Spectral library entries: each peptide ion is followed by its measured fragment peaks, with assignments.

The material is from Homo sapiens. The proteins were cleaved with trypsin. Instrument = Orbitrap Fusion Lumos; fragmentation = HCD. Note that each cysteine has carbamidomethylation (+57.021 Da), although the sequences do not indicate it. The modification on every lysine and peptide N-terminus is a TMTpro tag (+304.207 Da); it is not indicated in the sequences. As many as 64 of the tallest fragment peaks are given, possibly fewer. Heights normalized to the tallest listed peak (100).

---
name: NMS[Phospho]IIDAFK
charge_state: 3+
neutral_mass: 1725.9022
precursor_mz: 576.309
moz: [120.080, 138.091, 155.117, 159.076, 178.394, 178.401, 187.070, 191.117, 201.068, 201.122, 229.117, 230.169, 299.697, 300.154, 301.649, 305.213, 310.162, 338.710, 344.194, 352.205, 352.707, 366.704, 377.723, 388.287, 401.218, 409.248, 419.256, 423.246, 450.316, 451.319, 480.759, 499.278, 522.302, 550.297, 567.322, 591.327, 591.826, 597.385, 598.387, 618.314, 619.318, 648.866, 669.424, 681.404, 682.406, 698.399, 704.406, 715.373, 717.291, 731.399, 732.401, 766.440, 783.444, 784.450, 793.431, 817.489, 830.378, 845.484, 897.533, 943.462, 960.511, 1031.547, 1058.488, 1129.523]
rel: [15, 2, 3, 3, 5, 5, 1, 4, 1, 2, 9, 2, 8, 2, 3, 4, 17, 1, 6, 5, 100, 22, 2, 3, 1, 6, 10, 4, 2, 64, 22, 2, 1, 10, 2, 2, 3, 2, 54, 1, 38, 1, 24, 1, 2, 1, 11, 2, 2, 3, 74, 3, 1, 31, 1, 1, 2, 5, 3, 1, 8, 6, 3, 2]
label: ["immonium F", null, null, "internal DA-CO", null, null, "internal DA", null, null, "internal ID-CO", "internal ID", null, "y2²⁺", "internal IDA", null, "whole tag", null, null, null, null, null, null, null, null, null, null, "b1", null, null, "y1", null, null, "a2", "b2", null, null, null, null, "y2", null, "b3-H3PO4", null, "y3", null, null, null, null, null, "b3", null, "b4-H3PO4", "y4-H2O", null, "y4", null, null, "b4", "b5-H3PO4", "y5", "b5", "b6-H3PO4", "b7-H3PO4", "b6", "b7"]
Est. probability: 99%

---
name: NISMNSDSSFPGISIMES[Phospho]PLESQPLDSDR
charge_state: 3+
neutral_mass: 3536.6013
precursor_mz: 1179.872
moz: [120.080, 149.498, 149.503, 155.081, 175.118, 178.391, 178.396, 183.148, 240.169, 268.164, 272.170, 280.164, 337.185, 355.196, 377.177, 404.281, 419.256, 450.270, 451.319, 468.280, 476.247, 492.203, 504.346, 532.340, 619.372, 649.344, 684.327, 685.316, 695.439, 702.339, 750.412, 797.386, 813.372, 830.396, 864.455, 869.404, 917.429, 951.486, 1026.995, 1028.464, 1046.471, 1066.514, 1114.587, 1135.531, 1153.545, 1204.562, 1212.583, 1222.567, 1240.578, 1256.608, 1325.629, 1341.638, 1359.650, 1369.634, 1387.645, 1436.664, 1454.670, 1541.716, 1567.696, 1585.711, 1654.802, 1683.687, 1698.795, 1785.829]
rel: [19, 9, 8, 19, 22, 5, 20, 6, 11, 10, 11, 7, 27, 12, 42, 6, 13, 9, 6, 6, 9, 12, 6, 26, 29, 6, 6, 7, 10, 100, 27, 6, 7, 14, 18, 7, 64, 10, 8, 6, 30, 28, 7, 5, 19, 5, 8, 36, 43, 43, 17, 7, 19, 34, 58, 6, 21, 10, 5, 26, 12, 8, 9, 11]
label: ["immonium F", null, null, "internal PG", "y1", null, null, null, null, "internal PGI", null, null, null, "internal PGIS", "y3", null, "b1", null, null, "internal PGISI", null, "y4", "a2", "b2", "b3", null, "y6-H2O", "y6-NH3", null, "y6", "b4", null, "y7-NH3", "y7", "b5", null, "y8", "b6", "y19-H3PO4²⁺", "y9-H2O", "y9", "b7", null, "b8-H2O", "b8", null, "a9", "b9-H2O", "b9", "y11", "y12-H3PO4", null, "a10", "b10-H2O", "b10", null, "y13-H3PO4", "b12", null, "y14-H3PO4", "b13", "y14", "y15-H3PO4", "y16-H3PO4"]
Est. probability: 99%

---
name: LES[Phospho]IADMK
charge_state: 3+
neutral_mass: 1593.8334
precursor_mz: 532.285
moz: [120.080, 138.091, 155.117, 159.076, 171.076, 175.118, 178.394, 178.400, 187.070, 219.079, 230.169, 247.074, 266.149, 267.681, 284.159, 291.683, 305.213, 308.684, 338.701, 342.224, 350.728, 351.229, 365.227, 388.287, 390.303, 400.745, 418.298, 450.317, 451.319, 458.258, 499.654, 504.346, 508.340, 547.340, 564.366, 581.357, 582.359, 597.824, 615.359, 616.361, 616.435, 653.356, 679.375, 696.381, 697.386, 701.450, 711.436, 714.339, 717.395, 717.893, 719.903, 720.404, 720.904, 729.445, 729.520, 750.411, 768.423, 772.490, 784.397, 800.482, 915.508, 933.519, 966.481, 1013.486]
rel: [3, 5, 6, 3, 7, 5, 2, 6, 4, 11, 4, 2, 8, 2, 2, 8, 6, 7, 2, 13, 5, 100, 8, 5, 4, 3, 26, 5, 87, 5, 2, 2, 5, 13, 3, 2, 40, 4, 3, 59, 3, 6, 6, 2, 42, 11, 2, 2, 4, 5, 3, 7, 7, 36, 2, 4, 12, 2, 3, 9, 27, 2, 2, 8]
label: [null, null, null, "internal AD-CO", null, null, null, null, "internal AD", "internal DM-CO", null, "internal DM", null, null, null, "y2²⁺", "whole tag", null, null, null, null, null, null, null, "a1", null, "b1", null, "y1", null, null, null, null, "b2", null, null, "y2", null, null, "b3-H3PO4", null, null, "y3-H2O", null, "y3", null, null, "b3", null, null, null, null, null, "b4-H3PO4", null, "y4-H2O", "y4", null, null, "b5-H3PO4", "b6-H3PO4", null, null, "b6"]
Est. probability: 99%

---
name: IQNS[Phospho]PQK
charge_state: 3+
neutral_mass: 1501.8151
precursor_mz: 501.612
moz: [115.086, 139.086, 167.081, 178.399, 184.071, 195.655, 219.076, 226.118, 230.170, 236.102, 253.129, 265.093, 273.682, 278.113, 281.187, 281.679, 295.103, 295.139, 305.214, 312.130, 329.198, 330.206, 337.711, 338.719, 350.209, 356.209, 356.701, 364.716, 365.214, 373.230, 377.232, 388.288, 390.303, 391.230, 399.743, 404.711, 407.741, 413.225, 417.295, 418.298, 422.253, 430.251, 435.325, 451.319, 453.945, 457.602, 463.277, 468.953, 480.266, 546.356, 561.367, 562.351, 563.383, 579.378, 589.362, 622.857, 641.393, 643.372, 660.399, 676.430, 711.409, 712.394, 729.420, 859.493]
rel: [5, 9, 16, 4, 5, 7, 6, 11, 6, 4, 6, 5, 4, 4, 5, 5, 11, 11, 18, 7, 6, 18, 7, 70, 8, 6, 10, 5, 39, 39, 5, 11, 18, 11, 19, 5, 6, 8, 4, 88, 8, 10, 8, 100, 9, 5, 7, 14, 4, 49, 7, 46, 17, 51, 9, 4, 5, 8, 74, 52, 8, 5, 50, 6]
label: [null, null, null, null, null, null, null, "internal PQ", null, null, null, null, null, null, null, "y2-NH3²⁺", null, null, "whole tag", null, null, "y3-NH3²⁺", null, "y3²⁺", null, null, null, null, null, "y4-H3PO4²⁺", null, null, "a1", null, null, null, null, null, null, "b1", null, "y5-H3PO4²⁺", null, "y1", null, null, null, "precursor-H3PO4³⁺", null, "b2", "y2-H2O", "y2-NH3", null, "y2", null, null, null, "b3-NH3", "b3", "y3", null, null, "b4-H3PO4", "y5-H3PO4"]
Est. probability: 99%